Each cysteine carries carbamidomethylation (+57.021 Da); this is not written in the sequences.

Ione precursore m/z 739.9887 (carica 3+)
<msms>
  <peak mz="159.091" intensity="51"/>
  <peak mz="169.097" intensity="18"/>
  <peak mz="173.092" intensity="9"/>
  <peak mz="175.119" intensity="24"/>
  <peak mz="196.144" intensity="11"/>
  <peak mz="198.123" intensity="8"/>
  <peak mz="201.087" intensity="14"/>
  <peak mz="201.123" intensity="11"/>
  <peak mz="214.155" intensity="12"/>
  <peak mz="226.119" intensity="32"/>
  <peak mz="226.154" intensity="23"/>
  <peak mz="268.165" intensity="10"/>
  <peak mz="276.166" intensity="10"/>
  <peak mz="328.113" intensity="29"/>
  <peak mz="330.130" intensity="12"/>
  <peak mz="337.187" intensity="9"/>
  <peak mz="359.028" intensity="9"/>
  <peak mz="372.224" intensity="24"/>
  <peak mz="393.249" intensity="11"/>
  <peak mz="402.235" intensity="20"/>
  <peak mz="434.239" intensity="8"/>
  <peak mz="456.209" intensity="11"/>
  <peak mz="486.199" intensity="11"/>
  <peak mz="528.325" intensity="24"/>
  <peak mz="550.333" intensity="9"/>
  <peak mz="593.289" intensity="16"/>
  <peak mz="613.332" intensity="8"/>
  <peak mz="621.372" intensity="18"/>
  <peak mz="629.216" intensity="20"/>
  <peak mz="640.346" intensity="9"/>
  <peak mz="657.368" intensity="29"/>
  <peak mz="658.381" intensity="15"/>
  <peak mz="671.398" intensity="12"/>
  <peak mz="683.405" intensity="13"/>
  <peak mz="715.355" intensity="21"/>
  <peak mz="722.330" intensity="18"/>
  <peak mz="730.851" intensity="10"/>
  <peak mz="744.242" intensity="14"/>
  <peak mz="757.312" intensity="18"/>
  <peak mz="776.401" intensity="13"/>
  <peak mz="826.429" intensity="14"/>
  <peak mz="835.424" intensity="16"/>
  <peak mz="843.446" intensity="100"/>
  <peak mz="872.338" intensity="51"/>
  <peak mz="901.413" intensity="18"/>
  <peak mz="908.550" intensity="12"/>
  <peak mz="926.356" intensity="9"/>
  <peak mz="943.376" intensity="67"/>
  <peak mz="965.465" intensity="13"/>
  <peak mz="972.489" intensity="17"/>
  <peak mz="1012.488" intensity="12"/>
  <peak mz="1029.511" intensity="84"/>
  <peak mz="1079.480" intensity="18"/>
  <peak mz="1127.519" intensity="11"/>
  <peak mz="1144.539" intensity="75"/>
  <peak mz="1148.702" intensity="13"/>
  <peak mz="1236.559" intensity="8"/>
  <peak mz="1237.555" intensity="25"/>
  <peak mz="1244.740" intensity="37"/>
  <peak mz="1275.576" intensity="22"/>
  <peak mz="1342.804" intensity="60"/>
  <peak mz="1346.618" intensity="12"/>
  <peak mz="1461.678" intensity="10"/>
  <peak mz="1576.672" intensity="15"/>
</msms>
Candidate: KPDDWDDAMDGEWERPQK
ID confidence: 99%
Close rivals: none found
Mods: none
Elemental formula: C95H136N26O34S
Monoisotopic mass: 2216.9433 Da
Backbone bonds with an ion: 13 of 17
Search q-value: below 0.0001
Precursor neutral mass: 2216.944 Da
Peaks accounted for: immonium W = 159.09; int. PQ-CO = 198.12; int. PQ = 226.12; b2 = 226.15; int. PDD = 328.11; y3 = 372.22; b4 = 456.21; y4 = 528.33; int. PDDWD = 629.22; y5-NH3 = 640.35; y5 = 657.37; int. PDDWDD = 744.24; b6 = 757.31; y6-NH3 = 826.43; y6 = 843.45; b7 = 872.34; b8-NH3 = 926.36; b8 = 943.38; y7 = 972.49; y8-NH3 = 1012.49; y8 = 1029.51; y9-NH3 = 1127.52; y9 = 1144.54; y10 = 1275.58; y11 = 1346.62; y13 = 1576.67
Likely interfering peptide: AEEVPKPQVAPAVAPQPPPAAPKPIAPASK/4 at m/z 739.17, with b2 = 201.09; b3 = 330.13; y4 = 402.24; y7 = 683.41; y9 = 908.55; y13 = 1244.74

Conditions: Source species: Schistosoma mansoni. Conditions of this sample: material: male posterior third (back end); time: adult, 45 days after mouse infection; sex: male. Proteins were subjected to digestion with trypsin.